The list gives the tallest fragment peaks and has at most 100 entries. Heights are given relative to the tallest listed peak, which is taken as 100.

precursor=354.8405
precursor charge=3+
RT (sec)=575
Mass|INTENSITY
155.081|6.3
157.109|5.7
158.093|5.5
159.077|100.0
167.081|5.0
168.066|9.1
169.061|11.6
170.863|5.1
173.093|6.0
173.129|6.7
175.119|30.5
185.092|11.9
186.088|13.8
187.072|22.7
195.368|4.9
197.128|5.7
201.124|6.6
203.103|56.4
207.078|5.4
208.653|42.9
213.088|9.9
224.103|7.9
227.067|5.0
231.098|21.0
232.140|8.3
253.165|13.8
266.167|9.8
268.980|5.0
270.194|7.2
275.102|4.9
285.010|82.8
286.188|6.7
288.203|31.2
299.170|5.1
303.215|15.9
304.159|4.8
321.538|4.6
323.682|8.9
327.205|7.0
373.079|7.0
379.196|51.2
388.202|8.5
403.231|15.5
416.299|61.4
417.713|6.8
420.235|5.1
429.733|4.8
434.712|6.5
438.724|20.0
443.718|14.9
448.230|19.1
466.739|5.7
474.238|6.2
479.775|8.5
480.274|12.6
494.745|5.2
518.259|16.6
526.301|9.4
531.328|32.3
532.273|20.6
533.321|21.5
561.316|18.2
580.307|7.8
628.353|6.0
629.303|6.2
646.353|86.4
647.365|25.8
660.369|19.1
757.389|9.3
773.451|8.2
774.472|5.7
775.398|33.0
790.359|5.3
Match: DATEDDLRK
Posterior probability: 99%
Elemental formula: C42H71N13O19
Calculated monoisotopic mass: 1061.4989 Da
Matched intensity: 52%
Bond coverage: 7 of 8
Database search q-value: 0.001
Measured neutral mass: 1061.500 Da
Stretches of unproven order: R8-K9
Fragment annotation:
m/z 159.077: a2
m/z 646.353: y5
m/z 416.299: y3
m/z 203.103: int. TE-CO
m/z 379.196: y6-H2O²⁺
m/z 208.653: y3²⁺
m/z 775.398: y6
m/z 531.328: y4
m/z 187.072: b2
m/z 231.098: int. TE
m/z 438.724: y7²⁺
m/z 303.215: y2
m/z 169.061: b2-H2O
m/z 213.088: int. TE-H2O
m/z 266.167: y4²⁺
m/z 757.389: y6-H2O
m/z 323.682: y5²⁺
m/z 388.202: y6²⁺
m/z 270.194: int. LR
m/z 286.188: y2-NH3
m/z 155.081: int. AT-H2O
m/z 474.238: y8²⁺
m/z 173.093: int. AT

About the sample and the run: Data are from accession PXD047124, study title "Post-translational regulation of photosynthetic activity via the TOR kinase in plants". Source organism: Nicotiana benthamiana. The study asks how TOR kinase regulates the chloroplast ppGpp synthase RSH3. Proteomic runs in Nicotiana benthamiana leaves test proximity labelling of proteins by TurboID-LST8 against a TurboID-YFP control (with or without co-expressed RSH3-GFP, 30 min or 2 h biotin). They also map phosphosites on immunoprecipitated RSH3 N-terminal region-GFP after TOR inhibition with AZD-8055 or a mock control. Recorded for this sample: material: leaf; treatment: AZD-8055 (TOR inhibitor); dose: 10 µM. Proteins were proteolysed with trypsin. The peptide ions were fragmented by HCD; the mass spectrometer was Q Exactive.